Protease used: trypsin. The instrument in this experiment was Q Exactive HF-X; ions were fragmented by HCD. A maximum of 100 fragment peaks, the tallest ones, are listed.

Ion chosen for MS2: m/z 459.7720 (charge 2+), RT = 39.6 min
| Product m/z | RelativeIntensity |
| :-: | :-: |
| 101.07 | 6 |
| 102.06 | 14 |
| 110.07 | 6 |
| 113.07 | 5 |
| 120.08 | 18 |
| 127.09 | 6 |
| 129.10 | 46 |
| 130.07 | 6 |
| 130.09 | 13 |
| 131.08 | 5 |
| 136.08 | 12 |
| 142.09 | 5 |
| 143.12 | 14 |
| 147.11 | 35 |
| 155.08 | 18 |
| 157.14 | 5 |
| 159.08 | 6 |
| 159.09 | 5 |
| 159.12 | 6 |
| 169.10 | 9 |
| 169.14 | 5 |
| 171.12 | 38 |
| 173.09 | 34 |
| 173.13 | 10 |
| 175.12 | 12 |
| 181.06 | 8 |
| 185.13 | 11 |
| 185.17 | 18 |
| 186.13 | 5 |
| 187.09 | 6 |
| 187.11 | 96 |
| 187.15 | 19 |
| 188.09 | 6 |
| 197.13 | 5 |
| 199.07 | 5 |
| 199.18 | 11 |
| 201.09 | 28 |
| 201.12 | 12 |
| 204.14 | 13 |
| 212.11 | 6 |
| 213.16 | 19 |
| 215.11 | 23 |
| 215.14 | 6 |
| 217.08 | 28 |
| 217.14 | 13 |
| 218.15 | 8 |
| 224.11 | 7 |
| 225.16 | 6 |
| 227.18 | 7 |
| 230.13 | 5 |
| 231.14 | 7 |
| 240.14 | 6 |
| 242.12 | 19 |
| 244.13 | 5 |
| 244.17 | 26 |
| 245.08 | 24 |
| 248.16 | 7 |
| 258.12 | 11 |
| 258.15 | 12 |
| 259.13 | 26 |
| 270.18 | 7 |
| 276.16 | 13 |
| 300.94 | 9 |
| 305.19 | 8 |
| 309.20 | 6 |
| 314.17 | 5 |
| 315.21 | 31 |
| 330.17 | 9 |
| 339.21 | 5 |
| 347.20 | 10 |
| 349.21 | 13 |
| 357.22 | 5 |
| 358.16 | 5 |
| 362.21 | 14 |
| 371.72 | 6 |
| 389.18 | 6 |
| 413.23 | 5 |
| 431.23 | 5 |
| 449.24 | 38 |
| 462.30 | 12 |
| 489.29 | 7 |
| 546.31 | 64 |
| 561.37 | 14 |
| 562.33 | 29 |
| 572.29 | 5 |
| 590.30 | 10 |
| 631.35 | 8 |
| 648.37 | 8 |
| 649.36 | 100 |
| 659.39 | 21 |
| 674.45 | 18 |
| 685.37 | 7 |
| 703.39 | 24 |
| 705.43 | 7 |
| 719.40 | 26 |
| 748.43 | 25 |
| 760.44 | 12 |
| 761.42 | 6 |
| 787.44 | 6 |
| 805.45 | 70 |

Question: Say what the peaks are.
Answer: 147.11: y1+ +K, 204.14: y2+ +G, 305.19: y3+ +T, 362.21: y4+ +G, 449.24: y5+ +S, 562.33: y6+ +L, 649.36: y7+ +S, 748.43: y8+ +V, 805.45: y9+ +G, 171.12: b2+ +LG, 270.18: b3+ +V, 357.22: b4+ +S, 129.10: y1-H2O+, 130.09: y1-NH3+, 186.13: y2-H2O+, 187.11: y2-NH3+, 431.23: y5-H2O+, 631.35: y7-H2O+, 787.44: y9-H2O+, 339.21: b4-H2O+, 143.12: a2+, 244.13: internal GVS

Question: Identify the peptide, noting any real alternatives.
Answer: LGVSLSGTGK (confident)

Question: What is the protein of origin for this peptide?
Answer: Small ribosomal subunit protein uS4 (rpsD, A0AB35G0T1, Leuconostoc gelidum), residues 15 to 24.

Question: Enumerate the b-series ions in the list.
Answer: b2, b3 and b4.